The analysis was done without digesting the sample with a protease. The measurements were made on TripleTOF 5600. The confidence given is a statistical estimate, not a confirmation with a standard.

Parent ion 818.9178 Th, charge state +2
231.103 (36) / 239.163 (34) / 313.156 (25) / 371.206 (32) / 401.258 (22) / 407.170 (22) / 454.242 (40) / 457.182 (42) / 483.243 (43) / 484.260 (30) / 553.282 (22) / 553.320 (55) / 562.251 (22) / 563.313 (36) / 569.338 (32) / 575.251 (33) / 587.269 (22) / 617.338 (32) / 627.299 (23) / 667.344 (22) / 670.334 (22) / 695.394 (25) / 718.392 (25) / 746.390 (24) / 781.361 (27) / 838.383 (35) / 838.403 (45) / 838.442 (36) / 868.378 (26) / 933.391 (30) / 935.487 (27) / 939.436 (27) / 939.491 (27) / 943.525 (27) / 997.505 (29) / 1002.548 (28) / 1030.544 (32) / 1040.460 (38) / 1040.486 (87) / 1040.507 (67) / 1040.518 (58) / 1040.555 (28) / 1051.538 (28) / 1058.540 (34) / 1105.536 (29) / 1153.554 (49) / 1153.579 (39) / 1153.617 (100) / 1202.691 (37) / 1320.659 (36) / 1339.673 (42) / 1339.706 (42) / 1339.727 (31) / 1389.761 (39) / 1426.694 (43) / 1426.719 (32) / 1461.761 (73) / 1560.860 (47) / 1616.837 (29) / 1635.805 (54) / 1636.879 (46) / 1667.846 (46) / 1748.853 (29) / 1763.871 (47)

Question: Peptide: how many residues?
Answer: It contains 14 residues.

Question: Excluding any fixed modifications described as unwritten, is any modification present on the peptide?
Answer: No, there is none to report.

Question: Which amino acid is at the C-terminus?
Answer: Residue: serine (S).

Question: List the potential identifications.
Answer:
1) LPSWLTTGNYRIES 99%

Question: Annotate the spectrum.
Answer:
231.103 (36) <unknown> / 239.163 (34) <unknown> / 313.156 (25) <unknown> / 371.206 (32) <unknown> / 401.258 (22) <unknown> / 407.170 (22) <unknown> / 454.242 (40) <unknown> / 457.182 (42) <unknown> / 483.243 (43) <unknown> / 484.260 (30) <b4> / 553.282 (22) <unknown> / 553.320 (55) <unknown> / 562.251 (22) <unknown> / 563.313 (36) <unknown> / 569.338 (32) <unknown> / 575.251 (33) <unknown> / 587.269 (22) <unknown> / 617.338 (32) <unknown> / 627.299 (23) <unknown> / 667.344 (22) <y5> / 670.334 (22) <y11 2+> / 695.394 (25) <unknown> / 718.392 (25) <unknown> / 746.390 (24) <unknown> / 781.361 (27) <unknown> / 838.383 (35) <unknown> / 838.403 (45) <y7> / 838.442 (36) <b8-H2O> / 868.378 (26) <unknown> / 933.391 (30) <unknown> / 935.487 (27) <unknown> / 939.436 (27) <y8> / 939.491 (27) <unknown> / 943.525 (27) <unknown> / 997.505 (29) <unknown> / 1002.548 (28) <unknown> / 1030.544 (32) <unknown> / 1040.460 (38) <unknown> / 1040.486 (87) <unknown> / 1040.507 (67) <y9> / 1040.518 (58) <unknown> / 1040.555 (28) <unknown> / 1051.538 (28) <unknown> / 1058.540 (34) <unknown> / 1105.536 (29) <unknown> / 1153.554 (49) <unknown> / 1153.579 (39) <y10> / 1153.617 (100) <unknown> / 1202.691 (37) <unknown> / 1320.659 (36) <unknown> / 1339.673 (42) <y11> / 1339.706 (42) <unknown> / 1339.727 (31) <unknown> / 1389.761 (39) <unknown> / 1426.694 (43) <y12> / 1426.719 (32) <unknown> / 1461.761 (73) <unknown> / 1560.860 (47) <unknown> / 1616.837 (29) <unknown> / 1635.805 (54) <unknown> / 1636.879 (46) <unknown> / 1667.846 (46) <unknown> / 1748.853 (29) <unknown> / 1763.871 (47) <unknown>

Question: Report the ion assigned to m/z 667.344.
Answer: m/z: 667.344 | Ion: y5 | Description: the last 5 residues (YRIES), charge 1+